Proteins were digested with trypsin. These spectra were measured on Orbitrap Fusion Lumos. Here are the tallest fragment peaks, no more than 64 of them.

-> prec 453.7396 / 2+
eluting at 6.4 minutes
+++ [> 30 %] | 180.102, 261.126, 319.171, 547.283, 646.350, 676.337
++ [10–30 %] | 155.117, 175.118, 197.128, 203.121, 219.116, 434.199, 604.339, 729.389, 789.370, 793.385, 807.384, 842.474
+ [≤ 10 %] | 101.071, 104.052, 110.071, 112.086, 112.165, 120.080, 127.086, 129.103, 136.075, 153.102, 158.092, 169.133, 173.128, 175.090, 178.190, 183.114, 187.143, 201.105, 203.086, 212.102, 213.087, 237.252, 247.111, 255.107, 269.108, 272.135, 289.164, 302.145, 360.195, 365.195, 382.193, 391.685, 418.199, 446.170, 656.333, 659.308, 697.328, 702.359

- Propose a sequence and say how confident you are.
  IM(+15.99)VLDSGR [99%]

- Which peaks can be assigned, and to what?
  104.052: immonium M, 112.086: immonium R-NH3, 158.092: y1-NH3, 175.118: y1, 197.128: b2-CH4SO, 219.116: int M(+15.99)V-CO, 247.111: int M(+15.99)V, 261.126: b2, 302.145: y3-NH3, 319.171: y3, 360.195: b3, 434.199: y4, 547.283: y5, 646.350: y6, 729.389: y7-CH4SO, 793.385: y7

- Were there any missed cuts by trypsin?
  Zero.

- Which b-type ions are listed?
  b2 and b3.

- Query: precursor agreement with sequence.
  Calc. m/z 453.7393, error +0.7 ppm.